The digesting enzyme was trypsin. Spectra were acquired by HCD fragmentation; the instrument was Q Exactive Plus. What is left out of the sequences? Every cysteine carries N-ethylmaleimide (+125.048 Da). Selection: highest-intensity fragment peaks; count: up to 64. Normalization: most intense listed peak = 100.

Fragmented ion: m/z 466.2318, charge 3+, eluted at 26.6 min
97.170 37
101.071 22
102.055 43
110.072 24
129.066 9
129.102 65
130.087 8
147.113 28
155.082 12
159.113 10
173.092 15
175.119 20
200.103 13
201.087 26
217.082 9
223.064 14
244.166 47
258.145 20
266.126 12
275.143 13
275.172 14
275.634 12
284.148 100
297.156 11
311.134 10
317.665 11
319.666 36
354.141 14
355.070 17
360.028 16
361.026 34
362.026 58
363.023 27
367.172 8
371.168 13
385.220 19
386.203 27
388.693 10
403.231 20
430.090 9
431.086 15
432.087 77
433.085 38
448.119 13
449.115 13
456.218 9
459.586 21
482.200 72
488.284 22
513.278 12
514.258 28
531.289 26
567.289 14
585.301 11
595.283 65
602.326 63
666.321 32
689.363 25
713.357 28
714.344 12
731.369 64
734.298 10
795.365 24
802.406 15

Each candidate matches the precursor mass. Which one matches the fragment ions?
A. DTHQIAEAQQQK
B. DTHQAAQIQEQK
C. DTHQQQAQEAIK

Answer: A
The matched b and y ions number 13 for A, 5 for B and 4 for C.

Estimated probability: 99%
Labelled peaks: b4 at 482.200; y1-H2O at 129.102; b5 at 595.283; y6 at 731.369; y5 at 602.326; imm. E at 102.055; b6 at 666.321; y6-H2O at 713.357; y4-NH3 at 514.258; y1 at 147.113; y3-NH3 at 386.203; y4 at 531.289; b7 at 795.365; imm. H at 110.072; imm. Q at 101.071; y2-NH3 at 258.145; y3 at 403.231; y3-H2O at 385.220; y7 at 802.406; y2 at 275.172; a5 at 567.289; b3 at 354.141; y6-NH3 at 714.344; y9-H2O 2+ at 513.278; y5-NH3 at 585.301; int(AQQQ) at 456.218; b2 at 217.082; y1-NH3 at 130.087; int(THQ) at 367.172